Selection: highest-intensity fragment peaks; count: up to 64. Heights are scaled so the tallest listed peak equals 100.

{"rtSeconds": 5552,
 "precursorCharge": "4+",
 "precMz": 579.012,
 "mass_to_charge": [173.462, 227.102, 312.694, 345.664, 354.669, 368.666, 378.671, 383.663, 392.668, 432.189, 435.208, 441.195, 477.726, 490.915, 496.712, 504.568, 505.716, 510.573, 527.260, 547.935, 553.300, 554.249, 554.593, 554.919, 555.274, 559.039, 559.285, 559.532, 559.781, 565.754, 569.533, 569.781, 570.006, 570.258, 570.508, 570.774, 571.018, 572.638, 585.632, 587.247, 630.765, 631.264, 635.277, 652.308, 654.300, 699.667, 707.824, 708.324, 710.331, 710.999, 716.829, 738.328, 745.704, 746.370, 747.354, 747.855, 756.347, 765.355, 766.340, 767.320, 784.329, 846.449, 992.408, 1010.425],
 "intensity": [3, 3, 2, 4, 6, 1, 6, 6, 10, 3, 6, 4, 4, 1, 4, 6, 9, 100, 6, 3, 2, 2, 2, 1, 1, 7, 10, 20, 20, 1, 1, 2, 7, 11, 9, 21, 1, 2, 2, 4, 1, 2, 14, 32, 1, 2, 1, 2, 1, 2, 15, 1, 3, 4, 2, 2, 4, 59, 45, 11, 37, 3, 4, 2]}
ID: ELHASDMPEYSVTNEFC(+57.02)RK
P(correct): 0.90
Theoretical neutral mass: 2312.0202 Da
Explained intensity: 63%
Species: Mus musculus
Neutral mass: 2312.019 Da
Order taken from the database: E1-D6, T13-K19
Identified fragments: int(PE) 227.102, b7-H2O++ 383.663, b7++ 392.668, b8-H2O++ 432.189, y10+++ 435.208, b8++ 441.195, y7++ 477.726, b9-H2O++ 496.712, b9++ 505.716, y12+++ 510.573, y8++ 527.260, y13+++ 554.249, y9++ 570.774, b10++ 587.247, b11++ 630.765, b11++ M+1 631.264, b6-H2O 635.277, y10++ 652.308, y11-H2O++ 707.824, y11-H2O++ M+1 708.324, y11++ 716.829, y12-H2O++ 756.347, y12++ 765.355, b7 784.329, b9-H2O 992.408, b9 1010.425

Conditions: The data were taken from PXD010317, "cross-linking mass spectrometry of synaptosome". The sample is from Mus musculus. Cross-linking mass spectrometry with the MS-cleavable cross-linker DSSO was used to map protein-protein interactions and complex architecture in synaptosome and microsome fractions from mouse hippocampus and cerebellum. Each preparation was fractionated by strong cation exchange and the later, higher-charged fractions were analysed by LC-MS. The sample: run type: fraction series; strain: C57BL/6; material: hippocampus; extract: synaptosome fraction; treatment: DSSO cross-linking; fraction: SCX fraction 18. Proteolysis: trypsin. Instrument = LTQ Orbitrap Elite; fragmentation = CID.